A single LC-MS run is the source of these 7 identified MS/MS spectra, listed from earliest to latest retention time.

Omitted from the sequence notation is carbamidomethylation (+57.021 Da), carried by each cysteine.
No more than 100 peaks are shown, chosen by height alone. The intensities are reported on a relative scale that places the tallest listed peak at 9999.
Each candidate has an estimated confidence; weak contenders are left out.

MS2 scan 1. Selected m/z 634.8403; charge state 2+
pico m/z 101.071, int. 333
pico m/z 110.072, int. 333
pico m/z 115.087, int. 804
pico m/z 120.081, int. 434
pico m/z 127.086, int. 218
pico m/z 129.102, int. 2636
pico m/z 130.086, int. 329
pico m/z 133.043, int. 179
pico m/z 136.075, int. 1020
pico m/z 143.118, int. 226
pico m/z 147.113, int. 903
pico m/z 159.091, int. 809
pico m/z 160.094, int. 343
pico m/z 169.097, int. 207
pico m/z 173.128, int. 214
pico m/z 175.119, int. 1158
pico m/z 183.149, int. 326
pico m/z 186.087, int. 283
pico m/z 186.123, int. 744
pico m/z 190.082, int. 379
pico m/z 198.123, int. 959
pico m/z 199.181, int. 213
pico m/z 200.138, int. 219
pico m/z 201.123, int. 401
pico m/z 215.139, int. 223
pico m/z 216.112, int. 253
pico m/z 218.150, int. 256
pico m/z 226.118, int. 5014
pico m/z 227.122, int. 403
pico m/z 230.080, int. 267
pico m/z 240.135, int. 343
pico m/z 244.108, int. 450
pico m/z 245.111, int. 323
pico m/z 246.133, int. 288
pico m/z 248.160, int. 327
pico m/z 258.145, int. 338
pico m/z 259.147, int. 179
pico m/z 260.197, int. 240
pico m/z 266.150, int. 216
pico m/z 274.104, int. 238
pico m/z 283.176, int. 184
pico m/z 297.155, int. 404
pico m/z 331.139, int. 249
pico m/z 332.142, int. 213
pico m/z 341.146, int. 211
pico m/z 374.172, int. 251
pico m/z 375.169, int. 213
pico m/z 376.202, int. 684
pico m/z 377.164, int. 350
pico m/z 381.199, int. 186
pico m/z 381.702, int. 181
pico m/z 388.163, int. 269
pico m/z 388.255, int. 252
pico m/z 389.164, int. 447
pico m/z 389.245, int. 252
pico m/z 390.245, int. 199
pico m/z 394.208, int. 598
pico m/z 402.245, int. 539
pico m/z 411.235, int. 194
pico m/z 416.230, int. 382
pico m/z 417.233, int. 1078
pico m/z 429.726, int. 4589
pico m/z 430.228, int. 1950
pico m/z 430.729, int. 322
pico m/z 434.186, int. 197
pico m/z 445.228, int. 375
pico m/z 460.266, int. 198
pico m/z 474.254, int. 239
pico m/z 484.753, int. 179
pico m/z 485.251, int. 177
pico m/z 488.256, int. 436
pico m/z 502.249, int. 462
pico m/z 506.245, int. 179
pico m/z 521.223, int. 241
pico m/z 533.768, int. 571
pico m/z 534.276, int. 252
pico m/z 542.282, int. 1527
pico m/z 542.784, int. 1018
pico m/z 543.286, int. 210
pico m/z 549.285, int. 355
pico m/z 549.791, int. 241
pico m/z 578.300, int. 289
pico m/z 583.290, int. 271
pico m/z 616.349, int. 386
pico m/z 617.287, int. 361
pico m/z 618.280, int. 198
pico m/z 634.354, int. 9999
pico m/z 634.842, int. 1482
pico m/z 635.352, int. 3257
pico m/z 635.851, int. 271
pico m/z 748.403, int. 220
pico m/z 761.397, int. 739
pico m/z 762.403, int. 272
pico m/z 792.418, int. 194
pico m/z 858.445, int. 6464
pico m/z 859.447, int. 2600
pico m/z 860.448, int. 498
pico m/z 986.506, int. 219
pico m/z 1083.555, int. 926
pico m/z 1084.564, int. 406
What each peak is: 175.12 is y1 +R, 402.25 is y3 +QV, 761.40 is y6 +PFD, 381.20 is y6++, 858.45 is y7 +P, 429.73 is y7++, 986.51 is y8 +Q, 1083.56 is y9 +P, 542.28 is y9++, 186.12 is b2 +GK, 283.18 is b3 +P, 411.24 is b4 +Q, 484.75 is y8-H2O++, 533.77 is y9-NH3++, 169.10 is b2-NH3, 266.15 is b3-NH3, 394.21 is b4-NH3, 246.13 is b5-NH3++, 634.84 is precursor++, 101.07 is imm(Q), 120.08 is imm(F), 381.70 is y6++ M+1, 430.23 is y7++ M+1, 430.73 is y7++ M+2, 485.25 is y8-H2O++ M+1, 542.78 is y9++ M+1, 543.29 is y9++ M+2, 762.40 is y6 M+1, 859.45 is y7 M+1, 860.45 is y7 M+2, 1084.56 is y9 M+1
Candidate sequences:
1) GKPQPPFDQVR - 0.99
Monoisotopic mass: 1267.6673 Da

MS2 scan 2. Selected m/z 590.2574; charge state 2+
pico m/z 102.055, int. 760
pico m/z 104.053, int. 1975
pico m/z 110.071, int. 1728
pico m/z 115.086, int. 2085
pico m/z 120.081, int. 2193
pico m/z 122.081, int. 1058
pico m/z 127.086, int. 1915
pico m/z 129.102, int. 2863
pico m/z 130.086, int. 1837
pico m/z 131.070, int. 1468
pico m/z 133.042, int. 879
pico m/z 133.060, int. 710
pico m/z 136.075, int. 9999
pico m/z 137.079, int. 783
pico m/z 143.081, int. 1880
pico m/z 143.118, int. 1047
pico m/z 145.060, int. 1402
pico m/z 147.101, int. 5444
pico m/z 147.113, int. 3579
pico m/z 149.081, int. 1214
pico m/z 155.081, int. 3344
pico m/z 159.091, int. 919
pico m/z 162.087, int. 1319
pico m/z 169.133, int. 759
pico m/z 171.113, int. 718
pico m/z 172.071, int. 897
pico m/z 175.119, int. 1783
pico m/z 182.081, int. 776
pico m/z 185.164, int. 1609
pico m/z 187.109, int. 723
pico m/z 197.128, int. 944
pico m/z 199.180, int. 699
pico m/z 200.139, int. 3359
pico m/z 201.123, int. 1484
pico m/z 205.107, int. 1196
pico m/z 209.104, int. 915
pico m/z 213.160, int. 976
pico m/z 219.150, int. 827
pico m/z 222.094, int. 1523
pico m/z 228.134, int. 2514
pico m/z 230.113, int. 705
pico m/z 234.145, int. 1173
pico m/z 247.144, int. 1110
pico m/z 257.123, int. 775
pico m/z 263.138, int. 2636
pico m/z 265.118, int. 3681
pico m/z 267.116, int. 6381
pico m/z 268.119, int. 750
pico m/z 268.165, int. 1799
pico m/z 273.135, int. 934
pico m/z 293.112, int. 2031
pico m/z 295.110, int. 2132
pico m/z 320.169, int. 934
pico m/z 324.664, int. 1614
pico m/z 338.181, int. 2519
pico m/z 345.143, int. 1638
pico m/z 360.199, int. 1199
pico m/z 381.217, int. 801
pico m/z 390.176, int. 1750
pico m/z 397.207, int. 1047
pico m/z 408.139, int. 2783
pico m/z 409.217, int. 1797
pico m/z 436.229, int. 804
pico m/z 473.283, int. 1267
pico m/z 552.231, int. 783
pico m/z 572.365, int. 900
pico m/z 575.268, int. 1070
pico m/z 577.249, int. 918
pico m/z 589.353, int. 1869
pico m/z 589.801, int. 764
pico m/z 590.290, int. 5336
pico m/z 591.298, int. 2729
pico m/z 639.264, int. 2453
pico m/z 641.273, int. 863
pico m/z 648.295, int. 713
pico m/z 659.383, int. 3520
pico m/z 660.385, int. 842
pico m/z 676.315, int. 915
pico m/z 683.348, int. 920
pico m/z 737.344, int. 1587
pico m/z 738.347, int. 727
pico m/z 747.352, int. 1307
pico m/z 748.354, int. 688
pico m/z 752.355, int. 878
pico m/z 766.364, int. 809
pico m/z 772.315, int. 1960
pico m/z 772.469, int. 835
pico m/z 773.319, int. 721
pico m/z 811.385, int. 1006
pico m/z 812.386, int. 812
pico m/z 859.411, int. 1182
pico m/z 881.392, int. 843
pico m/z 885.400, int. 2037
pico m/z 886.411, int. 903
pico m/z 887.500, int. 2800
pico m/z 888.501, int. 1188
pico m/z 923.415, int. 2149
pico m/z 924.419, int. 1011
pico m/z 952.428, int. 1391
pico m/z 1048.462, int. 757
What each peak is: 147.11 is y1 +K, 234.15 is y2 +S, 397.21 is y3 +Y, 641.27 is y5 +DE, 772.32 is y6 +M, 885.40 is y7 +I, 1048.46 is y8 +Y, 295.11 is b2 +MY, 129.10 is y1-H2O, 130.09 is y1-NH3, 267.12 is a2, 408.14 is int DEY, 102.06 is imm(E), 104.05 is imm(M), 136.08 is imm(Y), 137.08 is imm(Y) M+1, 268.12 is a2 M+1, 773.32 is y6 M+1, 886.41 is y7 M+1
Candidate sequences:
1) MYIMDEYSK - 0.99
Monoisotopic mass: 1178.4988 Da
Peptide ends: one end was not made by the enzyme

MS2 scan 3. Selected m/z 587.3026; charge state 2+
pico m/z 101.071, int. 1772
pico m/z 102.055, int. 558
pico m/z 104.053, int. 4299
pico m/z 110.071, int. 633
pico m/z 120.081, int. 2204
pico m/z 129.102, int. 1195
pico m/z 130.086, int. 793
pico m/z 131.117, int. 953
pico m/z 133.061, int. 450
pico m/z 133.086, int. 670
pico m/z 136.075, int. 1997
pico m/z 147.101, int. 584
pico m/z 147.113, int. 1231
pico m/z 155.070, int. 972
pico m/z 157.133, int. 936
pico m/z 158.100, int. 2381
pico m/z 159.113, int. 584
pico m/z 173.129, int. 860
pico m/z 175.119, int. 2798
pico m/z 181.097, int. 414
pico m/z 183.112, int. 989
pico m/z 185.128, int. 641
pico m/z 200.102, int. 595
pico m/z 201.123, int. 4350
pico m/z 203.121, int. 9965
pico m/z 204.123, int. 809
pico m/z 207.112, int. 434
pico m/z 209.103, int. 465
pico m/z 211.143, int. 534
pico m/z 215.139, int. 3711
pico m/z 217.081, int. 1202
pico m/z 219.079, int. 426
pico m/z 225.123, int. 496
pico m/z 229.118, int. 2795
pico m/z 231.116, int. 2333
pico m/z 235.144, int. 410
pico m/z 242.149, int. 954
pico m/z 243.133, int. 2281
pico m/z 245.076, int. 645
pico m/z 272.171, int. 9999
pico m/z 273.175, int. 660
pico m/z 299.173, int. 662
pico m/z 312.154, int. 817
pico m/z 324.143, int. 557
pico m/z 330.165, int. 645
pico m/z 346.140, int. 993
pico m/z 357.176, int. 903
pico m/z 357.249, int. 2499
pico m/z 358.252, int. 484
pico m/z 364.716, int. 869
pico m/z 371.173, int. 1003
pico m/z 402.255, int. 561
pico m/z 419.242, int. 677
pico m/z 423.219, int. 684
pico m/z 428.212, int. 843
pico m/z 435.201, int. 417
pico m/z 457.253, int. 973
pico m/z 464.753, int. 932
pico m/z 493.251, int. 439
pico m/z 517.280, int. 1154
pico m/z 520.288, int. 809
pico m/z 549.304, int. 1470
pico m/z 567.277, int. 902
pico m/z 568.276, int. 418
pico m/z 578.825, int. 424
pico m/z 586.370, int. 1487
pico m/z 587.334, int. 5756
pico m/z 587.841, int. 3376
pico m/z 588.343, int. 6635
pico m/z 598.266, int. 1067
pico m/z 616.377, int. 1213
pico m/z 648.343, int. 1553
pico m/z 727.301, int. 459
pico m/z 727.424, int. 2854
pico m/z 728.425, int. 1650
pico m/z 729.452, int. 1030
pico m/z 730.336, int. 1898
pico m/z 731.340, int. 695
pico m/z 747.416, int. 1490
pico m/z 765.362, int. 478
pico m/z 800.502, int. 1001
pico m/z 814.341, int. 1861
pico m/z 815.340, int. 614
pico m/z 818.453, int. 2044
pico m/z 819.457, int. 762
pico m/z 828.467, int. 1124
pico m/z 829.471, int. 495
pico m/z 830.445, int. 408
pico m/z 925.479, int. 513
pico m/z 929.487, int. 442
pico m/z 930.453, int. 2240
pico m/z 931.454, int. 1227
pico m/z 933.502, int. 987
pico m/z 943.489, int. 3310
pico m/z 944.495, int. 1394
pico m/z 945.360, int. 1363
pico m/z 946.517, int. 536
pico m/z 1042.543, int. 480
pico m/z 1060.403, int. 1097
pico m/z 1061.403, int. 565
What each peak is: 147.11 is y1 +K, 357.25 is y3 +PL, 517.28 is y4 +C, 727.42 is y6 +PL, 828.47 is y7 +T, 943.49 is y8 +D, 231.12 is b2 +MV, 346.14 is b3 +D, 129.10 is y1-H2O, 130.09 is y1-NH3, 925.48 is y8-H2O, 203.12 is a2, 371.17 is int PLC, 104.05 is imm(M), 204.12 is a2 M+1, 358.25 is y3 M+1, 728.43 is y6 M+1, 829.47 is y7 M+1, 944.50 is y8 M+1
Candidate sequences:
1) MVDTPLCPLK - 0.99
Monoisotopic mass: 1172.5934 Da
Peptide ends: one end was not made by the enzyme

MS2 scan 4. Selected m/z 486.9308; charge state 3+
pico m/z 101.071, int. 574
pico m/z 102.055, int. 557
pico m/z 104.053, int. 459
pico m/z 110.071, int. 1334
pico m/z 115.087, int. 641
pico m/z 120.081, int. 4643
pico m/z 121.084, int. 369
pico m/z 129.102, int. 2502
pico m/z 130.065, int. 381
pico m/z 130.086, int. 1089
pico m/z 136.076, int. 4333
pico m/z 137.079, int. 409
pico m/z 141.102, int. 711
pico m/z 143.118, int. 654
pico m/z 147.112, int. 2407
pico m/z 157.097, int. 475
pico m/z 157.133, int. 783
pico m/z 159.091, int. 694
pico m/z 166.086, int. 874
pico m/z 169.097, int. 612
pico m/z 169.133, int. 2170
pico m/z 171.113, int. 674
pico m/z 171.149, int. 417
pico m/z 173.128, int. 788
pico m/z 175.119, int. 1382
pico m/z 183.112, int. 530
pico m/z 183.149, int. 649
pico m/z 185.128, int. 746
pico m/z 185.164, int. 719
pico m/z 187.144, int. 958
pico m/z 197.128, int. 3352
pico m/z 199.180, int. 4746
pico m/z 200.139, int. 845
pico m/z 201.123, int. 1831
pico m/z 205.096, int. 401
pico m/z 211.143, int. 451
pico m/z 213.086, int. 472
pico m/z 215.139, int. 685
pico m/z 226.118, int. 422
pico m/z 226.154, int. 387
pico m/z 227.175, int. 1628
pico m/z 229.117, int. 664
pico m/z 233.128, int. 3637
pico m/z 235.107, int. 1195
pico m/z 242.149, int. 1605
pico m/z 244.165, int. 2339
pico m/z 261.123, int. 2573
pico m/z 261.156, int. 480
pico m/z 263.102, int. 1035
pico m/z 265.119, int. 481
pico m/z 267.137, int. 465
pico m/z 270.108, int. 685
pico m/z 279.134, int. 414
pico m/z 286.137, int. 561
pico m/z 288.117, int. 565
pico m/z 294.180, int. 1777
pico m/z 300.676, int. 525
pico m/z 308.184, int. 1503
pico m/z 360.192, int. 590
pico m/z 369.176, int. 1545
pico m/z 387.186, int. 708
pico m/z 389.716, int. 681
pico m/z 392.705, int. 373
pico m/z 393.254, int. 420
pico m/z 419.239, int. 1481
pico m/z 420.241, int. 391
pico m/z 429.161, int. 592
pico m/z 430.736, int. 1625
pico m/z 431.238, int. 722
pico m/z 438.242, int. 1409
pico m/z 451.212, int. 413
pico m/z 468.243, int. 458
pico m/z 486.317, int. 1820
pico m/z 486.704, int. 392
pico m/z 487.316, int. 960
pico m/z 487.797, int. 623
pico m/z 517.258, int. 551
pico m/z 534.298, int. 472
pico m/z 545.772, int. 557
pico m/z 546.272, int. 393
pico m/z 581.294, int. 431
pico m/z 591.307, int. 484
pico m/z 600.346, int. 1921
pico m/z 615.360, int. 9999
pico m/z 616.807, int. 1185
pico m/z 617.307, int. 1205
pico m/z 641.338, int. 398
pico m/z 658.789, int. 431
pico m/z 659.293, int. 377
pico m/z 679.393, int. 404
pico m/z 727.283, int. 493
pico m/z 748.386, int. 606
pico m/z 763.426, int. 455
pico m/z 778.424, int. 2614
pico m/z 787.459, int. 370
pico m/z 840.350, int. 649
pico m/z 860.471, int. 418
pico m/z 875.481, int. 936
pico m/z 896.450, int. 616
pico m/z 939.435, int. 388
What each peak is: 147.11 is y1 +K, 294.18 is y2 +F, 393.25 is y3 +V, 197.13 is y3++, 896.45 is y8, 517.26 is y9++ +H, 545.77 is y10++ +G, 581.29 is y11++ +A, 616.81 is y12++ +A, 227.18 is b2 +LL, 129.10 is y1-H2O, 130.09 is y1-NH3, 763.43 is y7-H2O, 199.18 is a2, 104.05 is imm(M), 110.07 is imm(H), 120.08 is imm(F), 121.08 is imm(F) M+1, 546.27 is y10++ M+1, 617.31 is y12++ M+1
Candidate sequences:
1) LLAAGHDSGMIVFK - 0.99
Monoisotopic mass: 1457.7701 Da
Peptide ends: one end was not made by the enzyme

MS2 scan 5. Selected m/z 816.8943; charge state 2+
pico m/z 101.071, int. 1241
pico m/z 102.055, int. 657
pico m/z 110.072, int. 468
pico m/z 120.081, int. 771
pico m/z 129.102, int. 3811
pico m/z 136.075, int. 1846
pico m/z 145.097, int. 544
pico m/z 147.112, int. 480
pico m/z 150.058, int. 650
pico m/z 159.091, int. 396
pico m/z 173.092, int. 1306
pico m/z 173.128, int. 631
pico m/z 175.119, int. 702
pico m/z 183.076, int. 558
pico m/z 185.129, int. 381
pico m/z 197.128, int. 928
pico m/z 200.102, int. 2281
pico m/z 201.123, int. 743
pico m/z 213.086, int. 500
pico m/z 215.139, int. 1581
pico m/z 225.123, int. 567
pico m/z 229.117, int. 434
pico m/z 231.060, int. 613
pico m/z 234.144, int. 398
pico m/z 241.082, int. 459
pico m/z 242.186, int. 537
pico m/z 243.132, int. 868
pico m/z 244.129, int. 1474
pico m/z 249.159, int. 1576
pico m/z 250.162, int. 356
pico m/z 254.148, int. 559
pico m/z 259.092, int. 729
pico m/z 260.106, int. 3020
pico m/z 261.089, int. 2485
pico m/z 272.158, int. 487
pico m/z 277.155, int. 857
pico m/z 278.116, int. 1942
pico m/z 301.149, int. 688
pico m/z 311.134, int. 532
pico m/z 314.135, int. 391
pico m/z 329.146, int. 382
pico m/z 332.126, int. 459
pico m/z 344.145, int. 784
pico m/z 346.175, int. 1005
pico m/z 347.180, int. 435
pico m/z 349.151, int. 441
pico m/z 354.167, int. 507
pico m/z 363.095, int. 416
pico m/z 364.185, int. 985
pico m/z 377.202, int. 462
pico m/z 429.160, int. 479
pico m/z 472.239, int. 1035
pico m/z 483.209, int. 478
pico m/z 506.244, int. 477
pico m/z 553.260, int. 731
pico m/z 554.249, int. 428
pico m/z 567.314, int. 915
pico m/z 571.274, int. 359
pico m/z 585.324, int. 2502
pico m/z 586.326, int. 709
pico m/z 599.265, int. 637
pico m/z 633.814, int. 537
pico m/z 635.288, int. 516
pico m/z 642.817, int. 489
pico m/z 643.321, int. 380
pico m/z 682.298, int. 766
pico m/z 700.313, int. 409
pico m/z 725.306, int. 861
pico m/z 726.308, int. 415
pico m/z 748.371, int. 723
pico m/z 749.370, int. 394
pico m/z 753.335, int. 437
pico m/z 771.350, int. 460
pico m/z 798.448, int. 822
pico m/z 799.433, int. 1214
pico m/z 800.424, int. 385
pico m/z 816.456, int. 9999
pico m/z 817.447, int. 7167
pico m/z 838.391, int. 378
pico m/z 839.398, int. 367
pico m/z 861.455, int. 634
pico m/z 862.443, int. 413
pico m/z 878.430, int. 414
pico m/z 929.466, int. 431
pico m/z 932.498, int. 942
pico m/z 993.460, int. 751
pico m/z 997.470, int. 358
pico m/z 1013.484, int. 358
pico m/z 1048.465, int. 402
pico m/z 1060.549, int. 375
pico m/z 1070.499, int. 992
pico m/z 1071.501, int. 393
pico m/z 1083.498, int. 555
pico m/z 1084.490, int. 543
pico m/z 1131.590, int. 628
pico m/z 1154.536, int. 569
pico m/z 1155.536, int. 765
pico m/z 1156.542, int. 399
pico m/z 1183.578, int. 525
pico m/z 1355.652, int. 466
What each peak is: 150.06 is y1 +M, 278.12 is y2 +Q, 349.15 is y3 +A, 1048.47 is y10, 231.06 is b2 +DD, 344.15 is b3 +L, 472.24 is b4 +K, 585.32 is b5 +L, 1013.48 is b9, 1070.50 is b10 +G, 1183.58 is b11 +L, 642.82 is b12++ +T, 1355.65 is b13 +A, 260.11 is y2-H2O, 261.09 is y2-NH3, 332.13 is y3-NH3, 567.31 is b5-H2O, 633.81 is b12-H2O++, 254.15 is int GLT-H2O, 272.16 is int GLT, 301.15 is int TAQ, 314.14 is int PTD, 429.16 is int PTDD, 599.27 is int PTDDGL, 101.07 is imm(Q), 586.33 is b5 M+1, 643.32 is b12++ M+1, 1071.50 is b10 M+1
Candidate sequences:
1) DDLKLPTDDGLTAQM - 0.99
Monoisotopic mass: 1631.7713 Da
Peptide ends: one end was not made by the enzyme

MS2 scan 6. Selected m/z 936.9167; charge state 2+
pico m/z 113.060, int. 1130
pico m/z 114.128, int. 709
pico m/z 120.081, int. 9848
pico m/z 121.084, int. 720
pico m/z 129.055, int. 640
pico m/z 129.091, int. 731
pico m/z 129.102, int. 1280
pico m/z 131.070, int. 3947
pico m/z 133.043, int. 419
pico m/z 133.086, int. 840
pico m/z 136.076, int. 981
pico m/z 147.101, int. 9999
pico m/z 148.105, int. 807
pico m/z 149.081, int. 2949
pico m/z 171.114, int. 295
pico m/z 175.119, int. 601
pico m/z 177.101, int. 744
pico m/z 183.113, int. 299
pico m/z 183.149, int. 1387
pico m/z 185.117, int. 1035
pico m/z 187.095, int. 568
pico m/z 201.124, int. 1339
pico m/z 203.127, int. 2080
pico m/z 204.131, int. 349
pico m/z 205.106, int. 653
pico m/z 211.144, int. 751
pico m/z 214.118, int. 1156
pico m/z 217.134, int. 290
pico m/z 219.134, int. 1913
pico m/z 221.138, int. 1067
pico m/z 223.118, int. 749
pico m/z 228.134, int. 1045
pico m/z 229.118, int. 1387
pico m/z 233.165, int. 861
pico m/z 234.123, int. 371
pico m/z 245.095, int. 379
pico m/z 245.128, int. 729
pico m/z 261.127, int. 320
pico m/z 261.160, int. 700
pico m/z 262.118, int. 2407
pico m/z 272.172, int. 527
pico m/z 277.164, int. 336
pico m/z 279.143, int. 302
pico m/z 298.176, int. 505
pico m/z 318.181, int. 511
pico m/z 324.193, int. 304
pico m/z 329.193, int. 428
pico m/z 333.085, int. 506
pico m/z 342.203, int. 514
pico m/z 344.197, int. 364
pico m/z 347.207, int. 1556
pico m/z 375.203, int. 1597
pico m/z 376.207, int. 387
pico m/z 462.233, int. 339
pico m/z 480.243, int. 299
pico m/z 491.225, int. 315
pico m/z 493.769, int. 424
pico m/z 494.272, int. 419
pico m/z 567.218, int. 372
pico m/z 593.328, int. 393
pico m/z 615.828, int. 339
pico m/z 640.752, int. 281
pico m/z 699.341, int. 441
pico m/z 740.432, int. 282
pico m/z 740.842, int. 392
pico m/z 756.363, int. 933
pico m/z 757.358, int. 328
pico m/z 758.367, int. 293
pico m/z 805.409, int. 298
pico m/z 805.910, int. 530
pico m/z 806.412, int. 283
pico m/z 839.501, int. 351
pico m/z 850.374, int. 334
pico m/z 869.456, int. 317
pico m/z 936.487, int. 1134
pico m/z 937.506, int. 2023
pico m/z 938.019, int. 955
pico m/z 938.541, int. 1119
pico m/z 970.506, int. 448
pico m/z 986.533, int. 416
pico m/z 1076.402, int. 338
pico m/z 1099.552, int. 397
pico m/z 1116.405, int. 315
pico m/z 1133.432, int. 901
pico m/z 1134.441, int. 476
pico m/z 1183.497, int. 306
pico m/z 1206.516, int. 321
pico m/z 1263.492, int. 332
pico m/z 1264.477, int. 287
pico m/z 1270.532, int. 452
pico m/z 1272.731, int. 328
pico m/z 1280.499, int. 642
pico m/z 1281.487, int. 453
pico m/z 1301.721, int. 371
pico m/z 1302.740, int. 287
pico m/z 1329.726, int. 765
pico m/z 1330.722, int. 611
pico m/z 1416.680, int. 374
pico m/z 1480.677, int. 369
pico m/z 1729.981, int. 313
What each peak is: 219.13 is y2 +LS, 480.24 is y5 +GGF, 593.33 is y6 +I, 229.12 is b2 +EV, 342.20 is b3 +L, 1076.40 is b10, 1133.43 is b11 +G, 1280.50 is b12 +F, 462.23 is y5-H2O, 324.19 is b3-H2O, 1116.41 is b11-NH3, 201.12 is a2, 228.13 is int IGG, 262.12 is int GGF, 318.18 is int GFI, 333.09 is int CGD, 375.20 is int GFIG, 120.08 is imm(F), 133.04 is imm(C(cam)), 121.08 is imm(F) M+1, 376.21 is int GFIG M+1, 1134.44 is b11 M+1
Candidate sequences:
1) EVLCGDCNGAGFIGGFLS - 0.90
Monoisotopic mass: 1871.8182 Da
Peptide ends: one end was not made by the enzyme

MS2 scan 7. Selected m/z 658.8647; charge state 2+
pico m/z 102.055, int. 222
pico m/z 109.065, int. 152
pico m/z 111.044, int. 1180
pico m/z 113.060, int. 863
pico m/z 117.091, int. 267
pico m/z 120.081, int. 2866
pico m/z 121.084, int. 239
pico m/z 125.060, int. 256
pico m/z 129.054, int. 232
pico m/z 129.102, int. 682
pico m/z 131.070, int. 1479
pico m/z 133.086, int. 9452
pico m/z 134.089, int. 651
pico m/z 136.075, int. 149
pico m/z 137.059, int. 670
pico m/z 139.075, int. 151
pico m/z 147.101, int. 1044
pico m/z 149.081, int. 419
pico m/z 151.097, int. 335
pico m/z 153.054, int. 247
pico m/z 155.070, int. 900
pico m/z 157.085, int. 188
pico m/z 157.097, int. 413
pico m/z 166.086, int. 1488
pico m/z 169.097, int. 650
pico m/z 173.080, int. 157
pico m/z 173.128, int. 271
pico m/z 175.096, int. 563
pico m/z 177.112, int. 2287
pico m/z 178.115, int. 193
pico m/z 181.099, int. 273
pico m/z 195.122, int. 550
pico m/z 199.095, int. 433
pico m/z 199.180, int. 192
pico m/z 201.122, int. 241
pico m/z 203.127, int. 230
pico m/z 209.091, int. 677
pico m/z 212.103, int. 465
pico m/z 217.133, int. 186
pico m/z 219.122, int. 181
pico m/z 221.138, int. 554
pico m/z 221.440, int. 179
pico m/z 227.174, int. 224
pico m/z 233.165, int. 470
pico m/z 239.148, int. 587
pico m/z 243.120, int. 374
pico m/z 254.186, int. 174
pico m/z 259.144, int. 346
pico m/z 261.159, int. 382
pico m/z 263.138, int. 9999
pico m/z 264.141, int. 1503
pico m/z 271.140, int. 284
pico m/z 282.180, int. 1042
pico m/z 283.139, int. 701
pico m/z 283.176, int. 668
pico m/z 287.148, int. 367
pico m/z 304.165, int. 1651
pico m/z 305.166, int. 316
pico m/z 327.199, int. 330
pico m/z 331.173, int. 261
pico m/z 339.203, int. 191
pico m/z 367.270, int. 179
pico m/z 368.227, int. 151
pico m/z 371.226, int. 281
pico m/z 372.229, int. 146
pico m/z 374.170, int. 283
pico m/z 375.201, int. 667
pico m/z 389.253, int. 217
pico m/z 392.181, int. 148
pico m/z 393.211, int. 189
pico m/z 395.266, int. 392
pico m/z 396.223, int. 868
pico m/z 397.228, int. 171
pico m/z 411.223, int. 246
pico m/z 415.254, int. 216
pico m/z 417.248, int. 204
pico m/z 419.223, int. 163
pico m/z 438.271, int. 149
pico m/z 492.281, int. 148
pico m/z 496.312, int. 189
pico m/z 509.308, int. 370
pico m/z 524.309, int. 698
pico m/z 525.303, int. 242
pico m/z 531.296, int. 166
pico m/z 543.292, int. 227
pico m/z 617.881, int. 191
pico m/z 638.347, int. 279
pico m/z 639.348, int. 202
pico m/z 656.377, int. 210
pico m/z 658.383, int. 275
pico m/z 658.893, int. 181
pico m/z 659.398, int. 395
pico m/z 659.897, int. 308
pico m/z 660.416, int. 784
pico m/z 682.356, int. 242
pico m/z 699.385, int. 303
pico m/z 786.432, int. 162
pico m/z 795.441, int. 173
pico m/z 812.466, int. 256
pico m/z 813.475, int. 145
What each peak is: 166.09 is y1 +F, 263.14 is y2 +P, 392.18 is y3 +E, 786.43 is y7, 157.10 is b2 +GV, 304.17 is b3 +F, 417.25 is b4 +I, 531.30 is b5 +N, 699.39 is b7 +PA, 812.47 is b8 +I, 374.17 is y3-H2O, 682.36 is b7-NH3, 795.44 is b8-NH3, 129.10 is a2, 389.25 is a4, 282.18 is int PAI, 283.14 is int NPA, 375.20 is int FIN, 395.27 is int PAII, 396.22 is int INPA, 524.31 is int PAIIE, 102.06 is imm(E), 120.08 is imm(F), 121.08 is imm(F) M+1, 264.14 is y2 M+1, 305.17 is b3 M+1, 397.23 is int INPA M+1, 813.48 is b8 M+1
Candidate sequences:
1) GVFINPAIIEPF - 0.99
Monoisotopic mass: 1315.7176 Da
Peptide ends: one end was not made by the enzyme

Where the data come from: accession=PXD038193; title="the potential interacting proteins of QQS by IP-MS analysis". Sample from Arabidopsis thaliana. Sample conditions: material: anthers; time: flower stage 12-15; genotype: QQS overexpression (35S:QQS-GFP); extract: anti-GFP immunoprecipitation. The proteins were cleaved with trypsin. Acquired on LTQ with HCD.